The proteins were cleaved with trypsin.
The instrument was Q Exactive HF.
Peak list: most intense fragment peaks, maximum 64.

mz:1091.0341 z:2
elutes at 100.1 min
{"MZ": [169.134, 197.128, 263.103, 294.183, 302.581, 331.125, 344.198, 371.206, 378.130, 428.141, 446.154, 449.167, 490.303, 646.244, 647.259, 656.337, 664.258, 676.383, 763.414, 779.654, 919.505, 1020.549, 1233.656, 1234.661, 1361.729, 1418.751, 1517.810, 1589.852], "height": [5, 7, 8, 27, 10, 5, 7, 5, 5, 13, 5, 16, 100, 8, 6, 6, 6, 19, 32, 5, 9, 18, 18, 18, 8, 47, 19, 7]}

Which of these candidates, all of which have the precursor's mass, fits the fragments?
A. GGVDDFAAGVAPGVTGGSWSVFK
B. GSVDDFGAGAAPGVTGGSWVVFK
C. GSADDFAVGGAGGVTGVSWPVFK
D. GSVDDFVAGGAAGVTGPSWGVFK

C
Matched b and y ions stand at 1 for A, 2 for B, 13 for C and 1 for D.

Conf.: 0.99
What each peak is: [(169.134, "int(PV-28)"), (197.128, "int(PV)"), (263.103, "int(DF)"), (294.183, "y2"), (331.125, "b4"), (344.198, "int(PVF)"), (378.130, "int(DDF)"), (428.141, "b5-18"), (446.154, "b5"), (449.167, "int(ADDF)"), (490.303, "y4"), (646.244, "b7-18"), (664.258, "b7"), (676.383, "y5"), (763.414, "y6"), (919.505, "y8"), (1020.549, "y9"), (1233.656, "y12"), (1234.661, "y12 isotope"), (1361.729, "y14"), (1418.751, "y15"), (1517.810, "y16")]